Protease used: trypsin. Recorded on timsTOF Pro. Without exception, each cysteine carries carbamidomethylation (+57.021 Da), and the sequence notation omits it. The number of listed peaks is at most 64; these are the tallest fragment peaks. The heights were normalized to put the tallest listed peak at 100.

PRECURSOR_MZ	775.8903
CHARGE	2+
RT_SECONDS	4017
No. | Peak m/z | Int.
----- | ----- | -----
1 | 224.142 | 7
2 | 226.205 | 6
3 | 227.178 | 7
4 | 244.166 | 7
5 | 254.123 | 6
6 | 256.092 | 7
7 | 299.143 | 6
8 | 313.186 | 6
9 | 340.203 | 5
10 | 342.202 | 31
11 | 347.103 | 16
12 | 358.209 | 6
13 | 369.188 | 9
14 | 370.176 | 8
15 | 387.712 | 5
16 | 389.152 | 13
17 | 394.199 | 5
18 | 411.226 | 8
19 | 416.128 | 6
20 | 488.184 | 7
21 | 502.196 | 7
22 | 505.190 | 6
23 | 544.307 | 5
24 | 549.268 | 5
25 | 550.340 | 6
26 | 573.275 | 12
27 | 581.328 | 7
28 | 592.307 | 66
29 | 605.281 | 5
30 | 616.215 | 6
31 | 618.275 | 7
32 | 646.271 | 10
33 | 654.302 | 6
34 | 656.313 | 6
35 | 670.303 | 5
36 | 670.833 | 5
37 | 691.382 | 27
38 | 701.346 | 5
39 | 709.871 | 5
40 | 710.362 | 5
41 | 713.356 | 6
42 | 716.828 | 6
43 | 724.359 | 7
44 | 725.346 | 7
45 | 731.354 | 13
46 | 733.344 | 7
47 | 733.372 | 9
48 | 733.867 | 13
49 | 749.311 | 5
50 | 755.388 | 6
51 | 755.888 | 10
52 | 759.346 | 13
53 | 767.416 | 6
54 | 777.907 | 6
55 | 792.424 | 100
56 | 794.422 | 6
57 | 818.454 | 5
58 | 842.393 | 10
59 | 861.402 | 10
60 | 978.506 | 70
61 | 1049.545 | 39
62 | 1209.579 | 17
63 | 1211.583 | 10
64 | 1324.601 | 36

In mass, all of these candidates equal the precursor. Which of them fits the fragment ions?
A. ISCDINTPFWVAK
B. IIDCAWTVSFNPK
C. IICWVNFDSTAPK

Answer: B

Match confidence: confident
Explained peaks:
244.166 → y2 +PK
358.209 → y3 +N
592.307 → y5 +SF
691.382 → y6 +V
792.424 → y7 +T
978.506 → y8 +W
1049.545 → y9 +A
1209.579 → y10 +C
605.281 → y10(2+)
1324.601 → y11 +D
227.178 → b2 +II
342.202 → b3 +D
573.275 → b5 +CA
759.346 → b6 +W
387.712 → y7-H2O(2+)
654.302 → y11-NH3(2+)
842.393 → b7-H2O
731.354 → a6
347.103 → int. DCA
389.152 → int. IDC